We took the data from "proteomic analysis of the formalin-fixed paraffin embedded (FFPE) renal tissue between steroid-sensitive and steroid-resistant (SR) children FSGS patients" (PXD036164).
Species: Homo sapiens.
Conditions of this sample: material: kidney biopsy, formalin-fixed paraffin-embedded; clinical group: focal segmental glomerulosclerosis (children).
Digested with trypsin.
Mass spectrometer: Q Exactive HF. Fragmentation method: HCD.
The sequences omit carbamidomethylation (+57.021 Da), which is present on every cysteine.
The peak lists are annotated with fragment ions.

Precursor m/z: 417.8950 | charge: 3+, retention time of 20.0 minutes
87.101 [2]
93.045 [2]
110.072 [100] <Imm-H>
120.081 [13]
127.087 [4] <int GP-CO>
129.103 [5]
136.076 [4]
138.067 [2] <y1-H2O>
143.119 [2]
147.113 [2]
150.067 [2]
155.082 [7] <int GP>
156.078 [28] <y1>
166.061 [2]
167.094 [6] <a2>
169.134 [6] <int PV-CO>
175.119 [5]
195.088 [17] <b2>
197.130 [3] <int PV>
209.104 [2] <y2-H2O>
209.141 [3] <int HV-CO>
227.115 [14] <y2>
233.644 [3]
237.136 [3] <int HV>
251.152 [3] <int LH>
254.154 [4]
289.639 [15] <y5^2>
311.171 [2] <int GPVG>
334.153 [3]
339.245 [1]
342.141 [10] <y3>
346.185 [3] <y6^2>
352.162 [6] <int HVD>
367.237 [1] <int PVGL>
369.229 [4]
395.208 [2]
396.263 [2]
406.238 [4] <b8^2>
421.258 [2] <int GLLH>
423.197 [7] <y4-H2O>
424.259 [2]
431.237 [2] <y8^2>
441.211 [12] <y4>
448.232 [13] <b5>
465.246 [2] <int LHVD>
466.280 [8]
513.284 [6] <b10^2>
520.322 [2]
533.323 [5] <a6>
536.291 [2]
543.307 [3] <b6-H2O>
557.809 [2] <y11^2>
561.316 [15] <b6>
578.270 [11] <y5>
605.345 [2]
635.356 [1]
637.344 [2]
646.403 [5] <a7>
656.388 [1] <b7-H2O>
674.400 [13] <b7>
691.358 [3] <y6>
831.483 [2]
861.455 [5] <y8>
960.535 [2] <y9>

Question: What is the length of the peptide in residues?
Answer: Its length is 12 residues.

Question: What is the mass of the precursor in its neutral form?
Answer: Taking the proton mass 1.00728 off the m/z and then multiplying by 3 gives 1250.663 Da.

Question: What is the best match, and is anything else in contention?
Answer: HGPVGLLHVDAH (firm, 99%)

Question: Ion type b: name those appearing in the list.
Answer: b2, b5, b6, b7, b8 and b10.

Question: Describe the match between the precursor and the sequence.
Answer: We calculate m/z 417.8913, so the error is +8.9 ppm.